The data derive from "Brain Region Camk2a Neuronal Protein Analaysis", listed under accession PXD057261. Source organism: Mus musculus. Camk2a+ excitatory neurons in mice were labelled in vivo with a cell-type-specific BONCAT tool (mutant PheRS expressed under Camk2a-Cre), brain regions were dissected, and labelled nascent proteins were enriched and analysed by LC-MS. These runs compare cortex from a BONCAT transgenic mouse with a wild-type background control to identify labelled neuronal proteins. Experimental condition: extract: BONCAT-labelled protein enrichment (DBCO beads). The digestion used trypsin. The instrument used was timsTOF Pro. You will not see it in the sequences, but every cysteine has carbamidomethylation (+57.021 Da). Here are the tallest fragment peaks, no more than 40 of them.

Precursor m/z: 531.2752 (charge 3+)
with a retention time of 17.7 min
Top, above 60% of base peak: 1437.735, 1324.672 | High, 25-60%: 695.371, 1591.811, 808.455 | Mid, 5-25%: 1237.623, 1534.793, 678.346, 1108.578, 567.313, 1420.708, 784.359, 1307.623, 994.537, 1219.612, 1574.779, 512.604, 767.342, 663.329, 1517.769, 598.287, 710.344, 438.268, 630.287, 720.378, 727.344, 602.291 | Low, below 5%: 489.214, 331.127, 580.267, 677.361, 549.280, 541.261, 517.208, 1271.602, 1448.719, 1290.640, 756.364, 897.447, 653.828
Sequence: GPLSENWIQEYKK
Probability: 99%
Other possibilities: none
Mods: none; Formula: C73H110N18O22; Mass error: -0.3 ppm; Explained intensity: 73%; Protein: Membrane-associated phosphatidylinositol transfer protein 2 (Pitpnm2, Q6ZPQ6); Residues: 170-182; Organism: Mus musculus; Stretches of unproven order: L3-S4, Y11-K13
What each peak is: int(SEN) = 331.13, y3 = 438.27, int(PLSEN) = 541.26, y4 = 567.31, b6-H2O = 580.27, b6 = 598.29, y10-H2O^2+ = 653.83, y5-H2O = 677.36, y5-NH3 = 678.35, y5 = 695.37, int(PLSENW) = 727.34, a7 = 756.36, b7-NH3 = 767.34, b7 = 784.36, y6 = 808.46, b8 = 897.45, y7 = 994.54, y8 = 1108.58, y9-H2O = 1219.61, y9 = 1237.62, y10-NH3 = 1307.62, y11-NH3 = 1420.71, y11 = 1437.74, y12-NH3 = 1517.77, y12 = 1534.79, prec = 1591.81